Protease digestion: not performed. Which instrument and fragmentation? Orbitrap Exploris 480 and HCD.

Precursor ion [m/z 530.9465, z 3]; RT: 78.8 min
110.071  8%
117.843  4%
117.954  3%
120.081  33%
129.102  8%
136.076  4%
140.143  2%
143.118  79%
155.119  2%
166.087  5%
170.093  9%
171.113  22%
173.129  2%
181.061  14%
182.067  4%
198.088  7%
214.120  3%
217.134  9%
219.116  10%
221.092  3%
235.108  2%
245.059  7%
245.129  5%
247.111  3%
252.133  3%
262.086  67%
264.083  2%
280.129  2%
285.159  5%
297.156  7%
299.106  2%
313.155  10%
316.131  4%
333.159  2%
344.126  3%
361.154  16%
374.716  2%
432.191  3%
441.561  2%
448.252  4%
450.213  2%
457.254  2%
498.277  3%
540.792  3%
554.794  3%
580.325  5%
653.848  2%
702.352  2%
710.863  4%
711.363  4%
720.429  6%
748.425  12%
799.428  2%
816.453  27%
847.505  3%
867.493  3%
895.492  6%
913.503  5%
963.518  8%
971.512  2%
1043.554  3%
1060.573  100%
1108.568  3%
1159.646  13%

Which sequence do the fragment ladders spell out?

Precursor m/z = 530.9465, charge = 3+, neutral mass = 1589.818 Da.

With water plus a proton (19.018) as the starting point, the y ladder from the C-terminus reads:
y1 166.087: +147.069 = F
y2 313.155: +147.068 = F
y3 450.213: +137.058 = H
y? 816.453: +366.240 = a gap, left open
y? 963.518: +147.065 = F
y? 1060.573: +97.055 = P
y? 1159.646: +99.073 = V
Delta (MH+ - last y): 431.18 = a gap, left open

b-ion ladder, read starting at the N-terminus, from a single proton (1.007):
b2 171.113: +170.106 = possibly A + V, or G + L/I (order not shown)
b3 285.159: +114.046 = N
b4 432.191: +147.032 = M(+15.99)

Combined: [gap 170.106]NM(ox)VPF[gap 366.240]HFF. These steps give only the mass of each gap.

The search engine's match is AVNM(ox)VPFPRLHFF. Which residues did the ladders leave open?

AV accounts for the 170.106 gap (calc. 170.106).
PRL accounts for the 366.240 gap (calc. 366.238).
Calculated mass 1589.818 Da; observed 1589.818 Da.

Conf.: 99%
Annotation:
110.071,immonium H
120.081,immonium F
143.118,a2+
166.087,y1+
171.113,b2+
214.120,int(VN)
217.134,int(PF-CO)
219.116,int(M(ox)V-CO)
245.129,int(PF)
247.111,int(M(ox)V)
262.086,int(NM(ox))
285.159,b3+
313.155,y2+
361.154,int(VNM(ox))
432.191,b4+
450.213,y3+
580.325,y9++
653.848,y10++
702.352,y11-NH3++
710.863,y11++
711.363,y11++ isotope
748.425,int(PFPRLH)
799.428,y6-NH3+
816.453,y6+
963.518,y7+
1043.554,y8-NH3+
1060.573,y8+
1159.646,y9+